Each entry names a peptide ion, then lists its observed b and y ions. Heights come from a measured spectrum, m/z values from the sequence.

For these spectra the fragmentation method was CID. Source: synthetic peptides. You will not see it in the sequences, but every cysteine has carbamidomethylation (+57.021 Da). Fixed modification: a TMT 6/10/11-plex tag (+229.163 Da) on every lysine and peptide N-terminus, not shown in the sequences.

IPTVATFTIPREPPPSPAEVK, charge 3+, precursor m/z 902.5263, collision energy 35
- m/z 343.254 intensidad 25.00 [b(1)]
- m/z 376.276 intensidad 13.16 [y(1)]
- m/z 386.742 intensidad 1.32 [y(5) 2+]
- m/z 475.344 intensidad 5.26 [y(2)]
- m/z 527.311 intensidad 2.63 [y(8) 2+]
- m/z 541.355 intensidad 1.32 [b(3)]
- m/z 575.837 intensidad 5.26 [y(9) 2+]
- m/z 604.387 intensidad 2.63 [y(3)]
- m/z 640.423 intensidad 3.95 [b(4)]
- m/z 675.424 intensidad 1.32 [y(4)]
- m/z 711.460 intensidad 3.95 [b(5)]
- m/z 713.935 intensidad 9.21 [b(11) 2+]
- m/z 718.409 intensidad 1.32 [y(11) 2+]
- m/z 766.935 intensidad 10.53 [y(12) 2+]
- m/z 772.477 intensidad 7.89 [y(5)]
- m/z 778.456 intensidad 27.64 [b(12) 2+]
- m/z 812.508 intensidad 6.58 [b(6)]
- m/z 823.477 intensidad 5.26 [y(13) 2+]
- m/z 859.509 intensidad 10.53 [y(6)]
- m/z 874.001 intensidad 18.42 [y(14) 2+]
- m/z 875.509 intensidad 15.78 [b(14) 2+]
- m/z 947.535 intensidad 6.58 [y(15) 2+]
- m/z 956.561 intensidad 6.58 [y(7)]
- m/z 959.576 intensidad 3.95 [b(7)]
- m/z 967.551 intensidad 5.26 [b(16) 2+]
- m/z 998.059 intensidad 5.26 [y(16) 2+]
- m/z 1033.578 intensidad 15.78 [y(17) 2+]
- m/z 1051.596 intensidad 3.95 [b(18) 2+]
- m/z 1053.614 intensidad 5.26 [y(8)]
- m/z 1060.624 intensidad 3.95 [b(8)]
- m/z 1083.112 intensidad 2.63 [y(18) 2+]
- m/z 1116.117 intensidad 17.10 [b(19) 2+]
- m/z 1133.636 intensidad 2.63 [y(19) 2+]
- m/z 1150.667 intensidad 23.68 [y(9)]
- m/z 1165.651 intensidad 10.53 [b(20) 2+]
- m/z 1173.708 intensidad 11.84 [b(9)]
- m/z 1182.162 intensidad 100.00 [y(20) 2+]
- m/z 1279.710 intensidad 1.32 [y(10)]
- m/z 1532.863 intensidad 6.58 [y(12)]
- m/z 1555.905 intensidad 2.63 [b(12)]
- m/z 1645.948 intensidad 3.95 [y(13)]

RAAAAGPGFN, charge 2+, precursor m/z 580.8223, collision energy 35
- m/z 280.129 intensidad 4.00 [y(2)]
- m/z 335.714 intensidad 1.00 [b(5) 2+]
- m/z 364.224 intensidad 5.00 [b(6) 2+]
- m/z 386.271 intensidad 4.00 [b(1)]
- m/z 412.751 intensidad 7.00 [b(7) 2+]
- m/z 434.203 intensidad 12.00 [y(4)]
- m/z 441.261 intensidad 38.99 [b(8) 2+]
- m/z 457.308 intensidad 2.00 [b(2)]
- m/z 491.225 intensidad 12.00 [y(5)]
- m/z 514.796 intensidad 100.00 [b(9) 2+]
- m/z 528.346 intensidad 8.00 [b(3)]
- m/z 562.262 intensidad 4.00 [y(6)]
- m/z 599.383 intensidad 9.00 [b(4)]
- m/z 633.299 intensidad 2.00 [y(7)]
- m/z 670.420 intensidad 18.99 [b(5)]
- m/z 727.441 intensidad 23.00 [b(6)]
- m/z 881.515 intensidad 13.00 [b(8)]
- m/z 1028.584 intensidad 5.00 [b(9)]

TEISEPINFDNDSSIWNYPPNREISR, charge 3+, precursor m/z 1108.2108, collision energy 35
- m/z 331.218 intensidad 1.16 [b(1)]
- m/z 375.235 intensidad 2.33 [y(3)]
- m/z 460.260 intensidad 10.47 [b(2)]
- m/z 484.767 intensidad 3.49 [y(8) 2+]
- m/z 504.278 intensidad 2.33 [y(4)]
- m/z 566.299 intensidad 3.49 [y(9) 2+]
- m/z 573.345 intensidad 8.14 [b(3)]
- m/z 660.379 intensidad 6.98 [y(5)]
- m/z 716.360 intensidad 4.65 [y(11) 2+]
- m/z 772.902 intensidad 3.49 [y(12) 2+]
- m/z 774.422 intensidad 2.33 [y(6)]
- m/z 789.419 intensidad 24.41 [b(5)]
- m/z 816.418 intensidad 6.98 [y(13) 2+]
- m/z 859.934 intensidad 100.00 [y(14) 2+]
- m/z 871.474 intensidad 2.33 [y(7)]
- m/z 886.472 intensidad 4.65 [b(6)]
- m/z 917.448 intensidad 4.65 [y(15) 2+]
- m/z 968.527 intensidad 4.65 [y(8)]
- m/z 974.469 intensidad 73.24 [y(16) 2+]
- m/z 999.556 intensidad 8.14 [b(7)]
- m/z 1031.983 intensidad 4.65 [y(17) 2+]
- m/z 1113.599 intensidad 3.49 [b(8)]
- m/z 1131.591 intensidad 1.16 [y(9)]
- m/z 1162.538 intensidad 3.49 [y(19) 2+]
- m/z 1219.080 intensidad 2.33 [y(20) 2+]
- m/z 1260.667 intensidad 5.81 [b(9)]
- m/z 1267.607 intensidad 53.47 [y(21) 2+]
- m/z 1332.127 intensidad 2.33 [y(22) 2+]
- m/z 1375.694 intensidad 47.68 [b(10)]
- m/z 1410.177 intensidad 4.65 [b(22) 2+]
- m/z 1432.186 intensidad 23.25 [y(24) 2+]
- m/z 1474.699 intensidad 9.30 [b(23) 2+]
- m/z 1489.737 intensidad 4.65 [b(11)]
- m/z 1496.707 intensidad 12.79 [y(25) 2+]
- m/z 1531.241 intensidad 3.49 [b(24) 2+]
- m/z 1544.797 intensidad 2.33 [y(12)]
- m/z 1574.757 intensidad 11.63 [b(25) 2+]
- m/z 1604.764 intensidad 29.08 [b(12)]
- m/z 1691.796 intensidad 1.16 [b(13)]
- m/z 1718.861 intensidad 3.49 [y(14)]
- m/z 1778.828 intensidad 1.16 [b(14)]
- m/z 1891.912 intensidad 2.33 [b(15)]

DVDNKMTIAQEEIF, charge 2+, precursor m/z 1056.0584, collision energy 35
- m/z 345.197 intensidad 2.00 [b(1)]
- m/z 559.292 intensidad 14.00 [b(3)]
- m/z 631.844 intensidad 7.00 [b(7) 2+]
- m/z 673.335 intensidad 2.00 [b(4)]
- m/z 688.386 intensidad 11.00 [b(8) 2+]
- m/z 719.894 intensidad 1.00 [y(10) 2+]
- m/z 723.905 intensidad 9.00 [b(9) 2+]
- m/z 787.934 intensidad 13.00 [b(10) 2+]
- m/z 834.429 intensidad 1.00 [y(12) 2+]
- m/z 852.456 intensidad 31.01 [b(11) 2+]
- m/z 916.977 intensidad 100.00 [b(12) 2+]
- m/z 950.483 intensidad 2.00 [y(8)]
- m/z 973.519 intensidad 58.98 [b(13) 2+]
- m/z 1030.593 intensidad 3.00 [b(5)]
- m/z 1161.634 intensidad 3.00 [b(6)]
- m/z 1262.682 intensidad 4.00 [b(7)]
- m/z 1375.766 intensidad 7.00 [b(8)]
- m/z 1446.803 intensidad 4.00 [b(9)]
- m/z 1552.824 intensidad 8.00 [y(11)]
- m/z 1766.920 intensidad 2.00 [y(13)]

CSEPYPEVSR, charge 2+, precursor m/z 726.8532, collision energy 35
- m/z 262.151 intensidad 2.00 [y(2)]
- m/z 361.219 intensidad 16.00 [y(3)]
- m/z 390.201 intensidad 16.00 [b(1)]
- m/z 477.233 intensidad 12.00 [b(2)]
- m/z 490.262 intensidad 1.00 [y(4)]
- m/z 587.315 intensidad 16.00 [y(5)]
- m/z 606.275 intensidad 74.02 [b(3)]
- m/z 703.328 intensidad 9.00 [b(4)]
- m/z 750.378 intensidad 3.00 [y(6)]
- m/z 847.431 intensidad 100.00 [y(7)]
- m/z 866.392 intensidad 54.00 [b(5)]
- m/z 976.473 intensidad 8.00 [y(8)]
- m/z 1063.505 intensidad 25.00 [y(9)]
- m/z 1092.487 intensidad 30.00 [b(7)]
- m/z 1191.555 intensidad 8.00 [b(8)]
- m/z 1278.587 intensidad 8.00 [b(9)]

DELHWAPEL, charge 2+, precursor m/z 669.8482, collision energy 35
- m/z 261.145 intensidad 1.00 [y(2)]
- m/z 345.197 intensidad 1.00 [b(1)]
- m/z 358.197 intensidad 46.00 [y(3)]
- m/z 362.695 intensidad 6.00 [b(4) 2+]
- m/z 429.234 intensidad 11.00 [y(4)]
- m/z 455.735 intensidad 14.00 [b(5) 2+]
- m/z 474.240 intensidad 5.00 [b(2)]
- m/z 491.253 intensidad 24.00 [b(6) 2+]
- m/z 497.753 intensidad 3.00 [y(8) 2+]
- m/z 539.780 intensidad 20.00 [b(7) 2+]
- m/z 587.324 intensidad 6.00 [b(3)]
- m/z 604.301 intensidad 56.01 [b(8) 2+]
- m/z 615.314 intensidad 5.00 [y(5)]
- m/z 724.383 intensidad 18.01 [b(4)]
- m/z 752.373 intensidad 2.00 [y(6)]
- m/z 865.457 intensidad 2.00 [y(7)]
- m/z 910.462 intensidad 23.00 [b(5)]
- m/z 981.499 intensidad 100.00 [b(6)]
- m/z 994.499 intensidad 2.00 [y(8)]